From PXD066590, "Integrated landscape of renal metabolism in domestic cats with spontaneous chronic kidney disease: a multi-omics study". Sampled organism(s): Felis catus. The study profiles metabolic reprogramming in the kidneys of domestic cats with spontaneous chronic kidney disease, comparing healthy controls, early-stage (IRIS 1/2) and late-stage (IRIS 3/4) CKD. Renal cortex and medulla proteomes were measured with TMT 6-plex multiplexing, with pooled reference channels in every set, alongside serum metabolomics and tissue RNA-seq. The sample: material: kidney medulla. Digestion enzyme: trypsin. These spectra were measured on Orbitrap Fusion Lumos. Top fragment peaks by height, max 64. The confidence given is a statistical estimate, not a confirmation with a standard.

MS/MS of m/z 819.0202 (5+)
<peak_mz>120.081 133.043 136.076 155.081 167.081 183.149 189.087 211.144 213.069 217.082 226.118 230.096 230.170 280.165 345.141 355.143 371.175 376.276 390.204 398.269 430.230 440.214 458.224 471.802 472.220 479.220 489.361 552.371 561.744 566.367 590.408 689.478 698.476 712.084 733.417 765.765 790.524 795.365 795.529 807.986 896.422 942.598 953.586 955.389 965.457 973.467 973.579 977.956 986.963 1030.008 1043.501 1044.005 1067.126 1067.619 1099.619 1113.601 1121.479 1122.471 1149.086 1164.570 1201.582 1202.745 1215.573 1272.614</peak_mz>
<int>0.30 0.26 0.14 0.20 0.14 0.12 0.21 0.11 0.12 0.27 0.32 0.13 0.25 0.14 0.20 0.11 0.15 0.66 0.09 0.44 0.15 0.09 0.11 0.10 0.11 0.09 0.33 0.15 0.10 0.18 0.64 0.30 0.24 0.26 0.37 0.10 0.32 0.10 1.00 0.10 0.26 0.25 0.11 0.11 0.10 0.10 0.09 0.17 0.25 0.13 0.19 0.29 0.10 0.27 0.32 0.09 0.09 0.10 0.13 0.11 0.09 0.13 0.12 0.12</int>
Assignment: SEAGLPAEVHIQDHGDGTHTITYIPLC[Carbamidomethyl]PGAYTVTIK[TMT6plex]
How sure: 90%
Modified residues: carbamidomethylation on C27 and a TMT 6/10/11-plex tag on K36
Monoisotopic mass: 4090.0673 Da
Mass error: -0.6 ppm
Explained intensity: 37%
Cleavages seen: 10 of 35
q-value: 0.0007
Taxon: Felis catus
Observed mass: 4090.065 Da
Identified fragments: 133.04 (immonium C(cam)), 136.08 (immonium Y), 189.09 (a2), 217.08 (b2), 226.12 (internal PGA), 230.17 (intact tag), 345.14 (b4), 371.18 (internal PLC[Carbamidomethyl]), 376.28 (y1), 430.23 (a5), 440.21 (b5-H2O), 458.22 (b5), 489.36 (y2), 590.41 (y3), 689.48 (y4), 790.52 (y5), 953.59 (y6), 973.47 (b10-H2O), 1201.58 (b34+++), 1215.57 (b23++)